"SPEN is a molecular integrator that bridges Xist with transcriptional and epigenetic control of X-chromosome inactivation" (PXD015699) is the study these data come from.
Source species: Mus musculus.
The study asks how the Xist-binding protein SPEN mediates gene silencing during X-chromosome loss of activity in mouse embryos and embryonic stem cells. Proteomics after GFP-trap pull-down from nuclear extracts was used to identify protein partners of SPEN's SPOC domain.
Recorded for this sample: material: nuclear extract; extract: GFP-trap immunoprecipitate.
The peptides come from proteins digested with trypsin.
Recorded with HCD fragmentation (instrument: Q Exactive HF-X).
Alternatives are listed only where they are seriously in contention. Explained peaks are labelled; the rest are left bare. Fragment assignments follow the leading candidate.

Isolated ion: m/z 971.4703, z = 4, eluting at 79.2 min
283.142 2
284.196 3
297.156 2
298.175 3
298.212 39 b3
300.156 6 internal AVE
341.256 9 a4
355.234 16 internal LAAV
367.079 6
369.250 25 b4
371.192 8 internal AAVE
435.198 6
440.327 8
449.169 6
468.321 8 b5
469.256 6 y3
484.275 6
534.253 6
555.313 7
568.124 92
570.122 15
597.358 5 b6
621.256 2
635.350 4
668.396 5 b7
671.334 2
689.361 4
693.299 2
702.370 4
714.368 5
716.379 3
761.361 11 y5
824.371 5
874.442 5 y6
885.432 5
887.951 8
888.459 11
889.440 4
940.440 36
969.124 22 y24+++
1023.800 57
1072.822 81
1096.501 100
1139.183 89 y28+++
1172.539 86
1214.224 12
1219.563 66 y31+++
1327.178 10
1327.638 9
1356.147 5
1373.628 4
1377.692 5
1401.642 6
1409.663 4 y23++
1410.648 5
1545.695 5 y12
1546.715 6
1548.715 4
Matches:
  LLAAVEAFYSPPSHDRPRNSEGWEQNGLYEFFR | highly likely, 90%
PTMs: none; Calculated mass: 3881.8550 Da; Observed mass: 3881.852 Da; Residues whose order the peaks leave open: F8-Y9, P11-E21, G22-G27, Y29-E30, F31-R33